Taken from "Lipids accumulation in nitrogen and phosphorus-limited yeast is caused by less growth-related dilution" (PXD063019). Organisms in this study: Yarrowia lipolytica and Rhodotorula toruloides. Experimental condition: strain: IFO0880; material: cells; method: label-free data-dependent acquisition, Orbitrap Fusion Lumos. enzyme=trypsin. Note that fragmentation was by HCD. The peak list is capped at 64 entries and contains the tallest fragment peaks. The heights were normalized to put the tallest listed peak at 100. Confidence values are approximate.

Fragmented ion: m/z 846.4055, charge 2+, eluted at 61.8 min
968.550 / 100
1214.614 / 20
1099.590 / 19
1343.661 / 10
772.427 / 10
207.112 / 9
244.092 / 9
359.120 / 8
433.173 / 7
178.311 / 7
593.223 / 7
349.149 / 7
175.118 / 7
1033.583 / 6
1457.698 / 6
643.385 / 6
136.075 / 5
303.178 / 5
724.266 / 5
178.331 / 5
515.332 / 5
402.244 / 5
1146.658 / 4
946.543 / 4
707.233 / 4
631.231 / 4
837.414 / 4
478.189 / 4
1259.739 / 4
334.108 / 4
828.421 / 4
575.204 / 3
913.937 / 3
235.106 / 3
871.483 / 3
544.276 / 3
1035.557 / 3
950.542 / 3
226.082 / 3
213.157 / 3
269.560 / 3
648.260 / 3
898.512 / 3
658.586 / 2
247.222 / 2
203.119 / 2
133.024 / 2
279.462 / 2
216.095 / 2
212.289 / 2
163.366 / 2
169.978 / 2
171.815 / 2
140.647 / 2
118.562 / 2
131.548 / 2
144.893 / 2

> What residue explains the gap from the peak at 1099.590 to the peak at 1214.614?
Gap of 115.024 observed, consistent with residue mass 115.027 for aspartate (D).

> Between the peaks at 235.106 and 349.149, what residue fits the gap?
The residue matching the gap of 114.043 is asparagine (N), residue mass 114.043.

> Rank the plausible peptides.
1. AYNEDMPVEQLVQR	0.99

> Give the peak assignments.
{"y8+": 968.550, "y10+": 1214.614, "y9+": 1099.590, "y11+": 1343.661, "y6+": 772.427, "a2+": 207.112, "internal NE": 244.092, "internal NED": 359.120, "b5+": 593.223, "b3+": 349.149, "y1+": 175.118, "y12+": 1457.698, "y5+": 643.385, "Y immonium": 136.075, "y2+": 303.178, "b6+": 724.266, "y4+": 515.332, "y3+": 402.244, "b6-NH3+": 707.233, "b4+": 478.189, "b5-H2O+": 575.204, "b2+": 235.106, "y7+": 871.483, "y8-H2O+": 950.542, "internal NE-H2O": 226.082, "internal LV": 213.157, "internal NE-CO": 216.095}

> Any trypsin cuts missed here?
None present.

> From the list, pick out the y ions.
y1, y2, y3, y4, y5, y6, y7, y8, y9, y10, y11 and y12.

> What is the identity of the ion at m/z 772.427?
m/z 772.427 is identified as y6+, representing the last 6 residues (EQLVQR), charge 1+.